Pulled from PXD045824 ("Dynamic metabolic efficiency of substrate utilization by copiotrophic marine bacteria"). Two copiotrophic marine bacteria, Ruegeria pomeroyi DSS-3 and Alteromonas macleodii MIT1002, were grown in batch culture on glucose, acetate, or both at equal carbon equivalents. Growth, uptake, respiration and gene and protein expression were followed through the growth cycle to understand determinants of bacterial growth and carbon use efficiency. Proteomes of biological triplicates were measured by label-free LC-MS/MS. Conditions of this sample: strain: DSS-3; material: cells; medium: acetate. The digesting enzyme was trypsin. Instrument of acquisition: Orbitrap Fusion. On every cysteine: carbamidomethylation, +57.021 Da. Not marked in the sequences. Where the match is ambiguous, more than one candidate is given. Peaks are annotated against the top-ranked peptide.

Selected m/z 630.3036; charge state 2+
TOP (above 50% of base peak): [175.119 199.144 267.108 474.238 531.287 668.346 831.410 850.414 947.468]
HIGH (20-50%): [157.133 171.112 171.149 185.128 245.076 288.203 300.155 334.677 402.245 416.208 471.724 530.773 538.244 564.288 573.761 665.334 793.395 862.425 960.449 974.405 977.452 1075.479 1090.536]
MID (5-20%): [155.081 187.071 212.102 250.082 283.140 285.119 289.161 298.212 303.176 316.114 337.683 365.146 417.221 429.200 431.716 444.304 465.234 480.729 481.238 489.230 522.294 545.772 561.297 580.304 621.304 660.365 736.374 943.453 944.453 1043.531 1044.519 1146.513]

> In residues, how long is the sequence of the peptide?
Its length is 10 residues.

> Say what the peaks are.
175.119: y1, 289.161: y2, 402.245: y3, 531.287: y4, 668.346: y5, 334.677: y5(2+), 831.410: y6, 416.208: y6(2+), 960.449: y7, 480.729: y7(2+), 1075.479: y8, 538.244: y8(2+), 1146.513: y9, 573.761: y9(2+), 185.128: b2, 300.155: b3, 429.200: b4, 471.724: y7-H2O(2+), 157.133: a2, 621.304: prec-H2O(2+), 316.114: int. ADE

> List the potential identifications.
LADEYHEINR (confident)

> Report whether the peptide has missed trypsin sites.
Missed cleavages: none.

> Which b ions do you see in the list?
b2, b3 and b4.

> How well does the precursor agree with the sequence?
Theoretical m/z = 630.3044, thus error = -1.2 ppm.

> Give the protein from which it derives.
DUF465 domain-containing protein (SPO1089, Q5LUG5, Ruegeria pomeroyi), residues 32 to 41.